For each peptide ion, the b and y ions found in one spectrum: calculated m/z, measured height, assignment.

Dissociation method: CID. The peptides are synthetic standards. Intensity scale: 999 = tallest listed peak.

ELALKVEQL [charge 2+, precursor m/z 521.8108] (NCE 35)
<pre>
	243.134   324 <b2>
	260.160   354 <y2>
	278.179   4 <b5(2+)>
	314.171   91 <b3>
	327.713   2 <b6(2+)>
	365.229   8 <y6(2+)>
	389.203   149 <y3>
	392.234   99 <b7(2+)>
	400.747   163 <y7(2+)>
	427.255   88 <b4>
	456.263   286 <b8(2+)>
	457.289   26 <y8(2+)>
	488.271   290 <y4>
	555.350   47 <b5>
	616.366   999 <y5>
	654.419   42 <b6>
	729.451   281 <y6>
	783.461   205 <b7>
	800.488   455 <y7>
	911.520   128 <b8>
	913.572   6 <y8>
</pre>

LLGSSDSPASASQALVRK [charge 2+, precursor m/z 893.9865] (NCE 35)
<pre>
	284.197   22 <b3>
	303.214   67 <y2>
	371.229   33 <b4>
	402.282   64 <y3>
	458.261   40 <b5>
	480.285   26 <y9(2+)>
	515.366   85 <y4>
	564.330   82 <y11(2+)>
	573.288   125 <b6>
	586.404   136 <y5>
	607.846   326 <y12(2+)>
	660.320   100 <b7>
	665.360   59 <y13(2+)>
	708.876   58 <y14(2+)>
	714.462   87 <y6>
	752.392   170 <y15(2+)>
	757.373   20 <b8>
	780.902   805 <y16(2+)>
	801.494   367 <y7>
	820.934   217 <b17(2+)>
	828.410   154 <b9>
	837.444   222 <y17(2+)>
	872.531   415 <y8>
	915.442   21 <b10>
	959.563   226 <y9>
	986.479   77 <b11>
	1030.600   99 <y10>
	1073.511   48 <b12>
	1127.653   999 <y11>
	1201.570   49 <b13>
	1214.685   788 <y12>
	1272.607   35 <b14>
	1329.712   161 <y13>
	1385.691   16 <b15>
	1416.744   87 <y14>
	1484.759   40 <b16>
	1503.776   16 <y15>
	1560.798   110 <y16>
	1640.860   28 <b17>
</pre>

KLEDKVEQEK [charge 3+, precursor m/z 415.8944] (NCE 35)
<pre>
	138.581   1 <y2(2+)>
	147.113   25 <y1>
	186.118   1 <b3(2+)>
	242.186   8 <b2>
	267.132   1 <y4(2+)>
	276.155   9 <y2>
	307.679   9 <b5(2+)>
	316.666   114 <y5(2+)>
	357.213   25 <b6(2+)>
	371.229   34 <b3>
	380.714   117 <y6(2+)>
	404.214   336 <y3>
	421.735   4 <b7(2+)>
	438.227   186 <y7(2+)>
	485.764   9 <b8(2+)>
	486.256   56 <b4>
	502.748   122 <y8(2+)>
	533.257   165 <y4>
	559.290   999 <y9(2+)>
	614.351   55 <b5>
	632.325   77 <y5>
	713.419   3 <b6>
	760.420   6 <y6>
	842.462   5 <b7>
	875.447   15 <y7>
	970.520   1 <b8>
	1004.490   1 <y8>
</pre>

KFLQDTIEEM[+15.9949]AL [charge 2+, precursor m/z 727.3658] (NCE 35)
<pre>
	276.171   30 <b2>
	350.174   105 <y3>
	367.198   6 <b6(2+)>
	389.255   100 <b3>
	479.217   170 <y4>
	488.261   4 <b8(2+)>
	517.313   130 <b4>
	552.782   41 <b9(2+)>
	608.260   251 <y5>
	626.300   420 <b10(2+)>
	632.340   131 <b5>
	661.818   999 <b11(2+)>
	721.344   14 <y6>
	733.388   21 <b6>
	822.391   107 <y7>
	846.472   633 <b7>
	937.418   129 <y8>
	975.515   396 <b8>
	1065.477   116 <y9>
	1104.557   198 <b9>
	1178.561   53 <y10>
	1251.593   199 <b10>
	1322.630   19 <b11>
	1325.629   47 <y11>
</pre>

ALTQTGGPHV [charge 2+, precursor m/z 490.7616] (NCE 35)
<pre>
	185.128   175 <b2>
	255.145   9 <y2>
	286.176   164 <b3>
	348.177   17 <y7(2+)>
	352.198   52 <y3>
	398.701   999 <y8(2+)>
	409.219   195 <y4>
	414.235   75 <b4>
	432.222   122 <b9(2+)>
	455.243   57 <y9(2+)>
	466.241   439 <y5>
	515.282   192 <b5>
	567.289   303 <y6>
	572.304   98 <b6>
	629.325   23 <b7>
	695.347   187 <y7>
	796.395   593 <y8>
	863.437   11 <b9>
	909.479   2 <y9>
</pre>

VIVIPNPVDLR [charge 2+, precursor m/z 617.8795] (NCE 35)
<pre>
	175.119   1 <y1>
	213.160   122 <b2>
	288.203   25 <y2>
	300.179   4 <y5(2+)>
	312.228   326 <b3>
	357.201   6 <y6(2+)>
	403.230   8 <y3>
	405.727   80 <y7(2+)>
	425.312   288 <b4>
	462.269   62 <y8(2+)>
	502.298   44 <y4>
	511.803   95 <y9(2+)>
	522.365   12 <b5>
	568.345   17 <y10(2+)>
	599.351   90 <y5>
	636.408   7 <b6>
	713.394   15 <y6>
	733.461   45 <b7>
	810.447   999 <y7>
	832.529   12 <b8>
	923.531   151 <y8>
	947.556   34 <b9>
	1022.599   329 <y9>
	1060.640   11 <b10>
	1135.683   4 <y10>
</pre>

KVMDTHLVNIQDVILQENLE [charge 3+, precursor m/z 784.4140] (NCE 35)
<pre>
	228.171   6 <b2>
	261.145   49 <y2>
	288.147   3 <b5(2+)>
	359.211   9 <b3>
	375.187   24 <y3>
	413.218   29 <b7(2+)>
	462.752   57 <b8(2+)>
	474.238   28 <b4>
	504.230   70 <y4>
	519.774   75 <b9(2+)>
	575.286   16 <b5>
	576.316   133 <b10(2+)>
	632.289   153 <y5>
	640.345   256 <b11(2+)>
	697.858   521 <b12(2+)>
	712.345   49 <b6>
	745.373   361 <y6>
	747.393   766 <b13(2+)>
	803.935   892 <b14(2+)>
	825.429   13 <b7>
	858.457   197 <y7>
	860.477   737 <b15(2+)>
	924.497   681 <b8>
	924.506   681 <b16(2+)>
	939.502   56 <y16(2+)>
	957.525   33 <y8>
	989.027   334 <b17(2+)>
	997.015   74 <y17(2+)>
	1038.540   97 <b9>
	1046.049   999 <b18(2+)>
	1062.536   36 <y18(2+)>
	1072.552   55 <y9>
	1102.591   912 <b19(2+)>
	1112.070   40 <y19(2+)>
	1151.624   16 <b10>
	1200.611   29 <y10>
	1279.683   4 <b11>
	1313.695   8 <y11>
	1427.738   20 <y12>
	1493.778   4 <b13>
	1526.806   3 <y13>
</pre>

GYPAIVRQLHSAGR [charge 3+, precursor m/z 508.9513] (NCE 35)
<pre>
	152.092   1 <y3(2+)>
	175.119   19 <y1>
	195.608   1 <y4(2+)>
	221.092   44 <b2>
	232.140   4 <y2>
	264.138   12 <y5(2+)>
	303.178   18 <y3>
	318.145   10 <b3>
	320.680   8 <y6(2+)>
	379.221   13 <b7(2+)>
	389.182   230 <b4>
	390.210   135 <y4>
	462.760   68 <y8(2+)>
	499.793   149 <b9(2+)>
	502.266   327 <b5>
	512.294   3 <y9(2+)>
	527.268   50 <y5>
	568.322   186 <b10(2+)>
	568.836   186 <y10(2+)>
	601.334   34 <b6>
	604.355   134 <y11(2+)>
	611.838   14 <b11(2+)>
	647.357   15 <b12(2+)>
	652.881   999 <y12(2+)>
	675.867   37 <b13(2+)>
	734.413   6 <y13(2+)>
	757.436   19 <b7>
	768.411   12 <y7>
	885.494   4 <b8>
	998.578   5 <b9>
	1023.581   6 <y9>
</pre>

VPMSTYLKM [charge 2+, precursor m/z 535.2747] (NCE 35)
<pre>
	150.058   1 <y1>
	197.128   31 <b2>
	278.153   45 <y2>
	328.169   12 <b3>
	328.178   12 <y5(2+)>
	391.237   17 <y3>
	415.201   10 <b4>
	437.214   20 <y7(2+)>
	460.749   15 <b8(2+)>
	485.740   999 <y8(2+)>
	516.249   9 <b5>
	554.301   20 <y4>
	655.348   34 <y5>
	679.312   22 <b6>
	742.380   106 <y6>
	792.396   101 <b7>
	873.421   153 <y7>
	920.491   56 <b8>
	970.474   70 <y8>
</pre>

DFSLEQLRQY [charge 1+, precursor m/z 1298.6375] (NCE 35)
<pre>
	463.219   3 <b4>
	466.241   8 <y3>
	579.325   8 <y4>
	592.261   8 <b5>
	707.383   90 <y5>
	720.320   7 <b6>
	833.404   18 <b7>
	836.426   10 <y6>
	949.510   16 <y7>
	989.505   112 <b8>
	1036.542   37 <y8>
	1117.564   65 <b9>
	1183.611   999 <y9>
</pre>

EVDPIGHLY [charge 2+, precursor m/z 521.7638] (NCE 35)
<pre>
	182.081   68 <y1>
	229.118   47 <b2>
	245.126   1 <y4(2+)>
	295.165   34 <y2>
	301.668   3 <y5(2+)>
	344.145   33 <b3>
	350.195   645 <y6(2+)>
	374.685   3 <b7(2+)>
	407.708   273 <y7(2+)>
	431.227   15 <b8(2+)>
	432.224   62 <y3>
	441.198   5 <b4>
	457.243   4 <y8(2+)>
	489.246   999 <y4>
	554.282   19 <b5>
	602.330   82 <y5>
	611.304   3 <b6>
	699.382   308 <y6>
	748.362   7 <b7>
	814.409   208 <y7>
	861.446   36 <b8>
	913.478   2 <y8>
</pre>